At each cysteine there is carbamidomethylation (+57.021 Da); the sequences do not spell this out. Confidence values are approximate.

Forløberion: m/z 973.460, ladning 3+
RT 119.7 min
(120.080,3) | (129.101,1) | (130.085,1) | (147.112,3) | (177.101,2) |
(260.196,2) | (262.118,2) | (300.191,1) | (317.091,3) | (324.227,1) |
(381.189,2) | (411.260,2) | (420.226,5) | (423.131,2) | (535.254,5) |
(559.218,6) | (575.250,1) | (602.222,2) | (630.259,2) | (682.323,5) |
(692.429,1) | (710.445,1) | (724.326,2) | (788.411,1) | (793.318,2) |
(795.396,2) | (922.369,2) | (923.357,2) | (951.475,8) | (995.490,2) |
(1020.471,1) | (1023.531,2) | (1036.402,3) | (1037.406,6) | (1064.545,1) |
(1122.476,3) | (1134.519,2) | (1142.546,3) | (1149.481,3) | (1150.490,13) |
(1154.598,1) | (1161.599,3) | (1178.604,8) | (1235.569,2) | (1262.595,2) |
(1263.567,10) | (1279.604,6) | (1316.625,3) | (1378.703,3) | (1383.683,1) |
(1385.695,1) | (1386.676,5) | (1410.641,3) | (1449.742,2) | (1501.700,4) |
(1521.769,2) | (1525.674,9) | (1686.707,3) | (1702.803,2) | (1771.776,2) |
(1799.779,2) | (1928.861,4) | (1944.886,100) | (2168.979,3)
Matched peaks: 147.112 is y1 +K | 724.326 is y6 | 995.490 is y9 +SAI | 1142.546 is y10 +F | 1279.604 is y11 +H | 1020.471 is y18++ | 2168.979 is y19 +E | 1134.519 is y20++ +V | 262.118 is b3 +GFG | 129.101 is y1-H2O | 130.085 is y1-NH3 | 1262.595 is y11-NH3 | 177.101 is a2 | 120.080 is F immonium
Hits:
* GFGFIEVEGENDVFVHFSAINQDGYK (very likely)
Modifications: none; Monoisotopic mass: 2917.3559 Da; Bonds covered: 9 of 25; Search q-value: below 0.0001; From protein: Cold shock protein CspA (cspA, Q7A2R8); Location: 14-39; Species: Staphylococcus aureus

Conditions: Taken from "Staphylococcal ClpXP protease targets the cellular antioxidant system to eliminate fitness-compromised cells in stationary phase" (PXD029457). Species: Staphylococcus aureus. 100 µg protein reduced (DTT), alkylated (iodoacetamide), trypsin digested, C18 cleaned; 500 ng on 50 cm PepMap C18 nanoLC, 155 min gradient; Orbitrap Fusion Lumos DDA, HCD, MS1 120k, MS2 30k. Cleaved with trypsin. Data were collected on Orbitrap Fusion Lumos.